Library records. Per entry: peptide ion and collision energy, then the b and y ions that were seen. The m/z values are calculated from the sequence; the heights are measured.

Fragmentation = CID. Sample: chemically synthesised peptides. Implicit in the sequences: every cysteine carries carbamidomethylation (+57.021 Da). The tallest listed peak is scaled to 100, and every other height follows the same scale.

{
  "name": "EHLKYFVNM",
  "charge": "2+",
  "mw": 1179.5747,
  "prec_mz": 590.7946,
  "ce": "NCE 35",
  "ions": [[254.648,1,"b4^2+"],[264.101,90,"y2"],[267.109,41,"b2"],[336.179,1,"b5^2+"],[363.170,30,"y3"],[380.193,40,"b3"],[401.202,1,"y6^2+"],[457.744,4,"y7^2+"],[459.248,12,"b7^2+"],[508.288,56,"b4"],[510.238,21,"y4"],[516.269,51,"b8^2+"],[526.273,74,"y8^2+"],[671.351,8,"b5"],[673.301,25,"y5"],[801.396,87,"y6"],[818.420,19,"b6"],[914.480,100,"y7"],[917.488,76,"b7"],[1031.531,10,"b8"],[1051.539,1,"y8"]]
}

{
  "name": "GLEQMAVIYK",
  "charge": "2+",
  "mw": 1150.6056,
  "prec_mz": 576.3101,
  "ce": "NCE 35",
  "ions": [[171.113,8,"b2"],[297.186,3,"y5^2+"],[300.155,20,"b3"],[310.176,73,"y2"],[423.260,97,"y3"],[426.736,9,"y7^2+"],[428.214,25,"b4"],[491.257,100,"y8^2+"],[522.329,74,"y4"],[559.254,95,"b5"],[593.366,63,"y5"],[630.292,49,"b6"],[724.406,64,"y6"],[729.360,86,"b7"],[842.444,66,"b8"],[852.465,77,"y7"],[981.507,42,"y8"],[1005.507,65,"b9"],[1094.591,2,"y9"]]
}

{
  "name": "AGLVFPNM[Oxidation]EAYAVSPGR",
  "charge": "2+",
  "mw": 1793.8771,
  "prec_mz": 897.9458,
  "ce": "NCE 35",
  "ions": [[329.193,15,"y3"],[341.218,8,"b4"],[410.719,1,"y8^2+"],[416.225,43,"y4"],[475.241,2,"y9^2+"],[488.287,18,"b5"],[515.294,9,"y5"],[585.340,4,"b6"],[586.331,17,"y6"],[605.780,2,"y11^2+"],[654.306,25,"y12^2+"],[699.382,4,"b7"],[727.840,100,"y13^2+"],[749.394,9,"y7"],[777.375,12,"y14^2+"],[820.431,5,"y8"],[846.418,5,"b8"],[862.427,20,"y16^2+"],[949.474,4,"y9"],[975.460,2,"b9"],[1046.498,5,"b10"],[1096.509,5,"y10"],[1209.561,8,"b11"],[1210.552,8,"y11"],[1280.598,7,"b12"],[1307.605,81,"y12"],[1379.666,29,"b13"],[1454.673,29,"y13"],[1466.698,13,"b14"],[1553.742,3,"y14"],[1563.751,1,"b15"],[1620.773,3,"b16"]]
}

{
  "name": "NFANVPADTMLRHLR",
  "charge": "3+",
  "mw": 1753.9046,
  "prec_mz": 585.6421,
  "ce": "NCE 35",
  "ions": [[175.119,1,"y1"],[213.135,1,"y3^2+"],[262.119,8,"b2"],[288.203,1,"y2"],[291.185,1,"y4^2+"],[333.156,5,"b3"],[347.727,1,"y5^2+"],[413.247,1,"y6^2+"],[425.262,1,"y3"],[447.199,2,"b4"],[521.285,3,"y8^2+"],[546.267,5,"b5"],[581.363,1,"y4"],[605.330,23,"y10^2+"],[643.320,1,"b6"],[654.864,6,"y11^2+"],[694.447,1,"y5"],[711.885,36,"y12^2+"],[714.357,1,"b7"],[734.362,1,"b13^2+"],[747.404,100,"y13^2+"],[790.904,1,"b14^2+"],[820.938,1,"y14^2+"],[829.384,1,"b8"],[926.535,1,"y7"],[930.432,1,"b9"],[1041.562,1,"y8"],[1061.472,1,"b10"],[1209.652,1,"y10"],[1308.720,1,"y11"],[1330.657,1,"b12"]]
}

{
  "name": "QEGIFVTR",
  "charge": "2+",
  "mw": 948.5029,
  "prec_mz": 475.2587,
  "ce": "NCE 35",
  "ions": [[175.119,2,"y1"],[258.108,5,"b2"],[261.655,1,"y4^2+"],[276.167,28,"y2"],[315.130,1,"b3"],[318.197,1,"y5^2+"],[346.708,1,"y6^2+"],[375.235,24,"y3"],[411.229,33,"y7^2+"],[428.214,4,"b4"],[522.303,100,"y4"],[575.282,1,"b5"],[635.388,1,"y5"],[674.351,1,"b6"],[692.409,16,"y6"],[775.398,1,"b7"],[821.452,1,"y7"]]
}

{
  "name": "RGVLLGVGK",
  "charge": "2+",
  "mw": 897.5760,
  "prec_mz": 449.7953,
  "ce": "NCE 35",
  "ions": [[147.113,10,"y1"],[204.134,46,"y2"],[214.130,1,"b2"],[237.158,1,"y5^2+"],[270.187,1,"b5^2+"],[293.700,1,"y6^2+"],[298.698,3,"b6^2+"],[303.203,11,"y3"],[313.198,3,"b3"],[343.234,1,"y7^2+"],[348.232,1,"b7^2+"],[360.224,20,"y4"],[371.745,3,"y8^2+"],[376.742,2,"b8^2+"],[426.282,14,"b4"],[473.308,8,"y5"],[539.366,24,"b5"],[586.392,4,"y6"],[596.388,44,"b6"],[685.461,3,"y7"],[695.456,100,"b7"],[742.482,7,"y8"],[752.478,52,"b8"]]
}

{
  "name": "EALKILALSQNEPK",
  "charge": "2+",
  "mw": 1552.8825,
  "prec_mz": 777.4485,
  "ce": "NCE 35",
  "ions": [[244.166,12,"y2"],[314.171,5,"b3"],[370.239,1,"b7^2+"],[373.208,2,"y3"],[408.217,1,"y7^2+"],[442.266,10,"b4"],[470.297,2,"b9^2+"],[487.251,7,"y4"],[500.277,1,"y9^2+"],[534.327,1,"b10^2+"],[555.350,25,"b5"],[556.819,1,"y10^2+"],[591.348,1,"b11^2+"],[615.310,10,"y5"],[620.867,16,"y11^2+"],[655.869,3,"b12^2+"],[668.434,22,"b6"],[677.409,11,"y12^2+"],[702.342,49,"y6"],[704.396,3,"b13^2+"],[712.927,19,"y13^2+"],[739.471,17,"b7"],[815.426,42,"y7"],[852.555,28,"b8"],[886.463,55,"y8"],[939.587,8,"b9"],[999.547,100,"y9"],[1067.646,4,"b10"],[1112.631,51,"y10"],[1181.689,5,"b11"],[1240.726,5,"y11"],[1310.731,27,"b12"],[1353.810,1,"y12"],[1407.784,1,"b13"],[1424.847,1,"y13"]]
}

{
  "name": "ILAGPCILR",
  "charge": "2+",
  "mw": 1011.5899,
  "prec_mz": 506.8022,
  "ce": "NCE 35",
  "ions": [[175.119,2,"y1"],[227.175,34,"b2"],[281.163,1,"y4^2+"],[288.203,3,"y2"],[298.213,9,"b3"],[329.689,8,"y5^2+"],[355.234,5,"b4"],[358.200,3,"y6^2+"],[393.718,43,"y7^2+"],[401.287,1,"y3"],[450.260,10,"y8^2+"],[452.287,1,"b5"],[561.318,1,"y4"],[612.317,1,"b6"],[658.370,17,"y5"],[715.392,28,"y6"],[725.401,2,"b7"],[786.429,100,"y7"],[838.486,2,"b8"],[899.513,3,"y8"]]
}

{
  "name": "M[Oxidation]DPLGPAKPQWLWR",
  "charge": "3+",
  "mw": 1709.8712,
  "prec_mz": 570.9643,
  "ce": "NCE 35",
  "ions": [[175.119,1,"y1"],[181.103,1,"y2^2+"],[237.645,1,"y3^2+"],[263.070,9,"b2"],[360.122,2,"b3"],[361.198,1,"y2"],[394.714,1,"y5^2+"],[413.710,2,"b8^2+"],[443.240,2,"y6^2+"],[462.236,1,"b9^2+"],[473.206,4,"b4"],[474.282,2,"y3"],[507.288,1,"y7^2+"],[526.266,1,"b10^2+"],[530.228,4,"b5"],[542.806,1,"y8^2+"],[591.333,17,"y9^2+"],[619.843,34,"y10^2+"],[627.281,1,"b6"],[660.362,1,"y4"],[675.847,1,"b12^2+"],[676.385,7,"y11^2+"],[698.318,1,"b7"],[724.912,100,"y12^2+"],[788.420,1,"y5"],[826.413,1,"b8"],[885.473,3,"y6"],[923.466,1,"b9"],[1013.568,1,"y7"],[1051.524,1,"b10"],[1181.658,1,"y9"],[1238.679,1,"y10"],[1350.688,1,"b12"]]
}

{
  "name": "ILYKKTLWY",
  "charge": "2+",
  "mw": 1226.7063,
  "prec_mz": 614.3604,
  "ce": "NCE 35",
  "ions": [[182.081,4,"y1"],[227.175,18,"b2"],[368.160,14,"y2"],[374.242,1,"b6^2+"],[390.239,3,"b3"],[419.745,1,"y6^2+"],[481.245,2,"y3"],[501.276,73,"y7^2+"],[518.334,3,"b4"],[523.823,32,"b8^2+"],[557.818,55,"y8^2+"],[582.292,100,"y4"],[646.429,5,"b5"],[710.387,25,"y5"],[747.476,7,"b6"],[838.482,28,"y6"],[860.560,27,"b7"],[1001.545,62,"y7"],[1046.640,7,"b8"],[1114.630,3,"y8"]]
}

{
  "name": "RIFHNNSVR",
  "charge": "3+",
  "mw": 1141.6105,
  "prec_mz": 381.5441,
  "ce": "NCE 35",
  "ions": [[175.119,16,"y1"],[181.113,1,"y3^2+"],[209.134,1,"b3^2+"],[238.135,1,"y4^2+"],[270.192,7,"b2"],[274.187,13,"y2"],[277.664,100,"b4^2+"],[295.156,13,"y5^2+"],[334.685,84,"b5^2+"],[361.219,65,"y3"],[363.686,26,"y6^2+"],[391.706,30,"b6^2+"],[417.261,90,"b3"],[435.222,12,"b7^2+"],[437.220,7,"y7^2+"],[475.262,73,"y4"],[484.757,5,"b8^2+"],[493.762,8,"y8^2+"],[554.320,57,"b4"],[589.305,71,"y5"],[668.363,2,"b5"],[726.364,1,"y6"],[782.406,1,"b6"],[869.438,1,"b7"],[873.433,1,"y7"],[986.517,1,"y8"]]
}

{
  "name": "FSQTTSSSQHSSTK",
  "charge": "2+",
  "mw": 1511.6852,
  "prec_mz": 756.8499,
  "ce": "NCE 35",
  "ions": [[235.108,3,"b2"],[248.160,1,"y2"],[335.193,9,"y3"],[363.166,2,"b3"],[387.691,1,"y7^2+"],[422.225,20,"y4"],[464.214,5,"b4"],[559.283,21,"y5"],[565.262,4,"b5"],[575.770,4,"y11^2+"],[633.273,1,"b12^2+"],[639.800,33,"y12^2+"],[652.294,3,"b6"],[683.316,30,"y13^2+"],[683.797,30,"b13^2+"],[687.342,12,"y6"],[739.326,100,"b7"],[774.374,31,"y7"],[826.358,1,"b8"],[861.406,43,"y8"],[948.438,80,"y9"],[954.416,5,"b9"],[1049.486,48,"y10"],[1091.475,21,"b10"],[1150.533,47,"y11"],[1178.507,10,"b11"],[1265.539,5,"b12"],[1278.592,4,"y12"],[1366.587,6,"b13"]]
}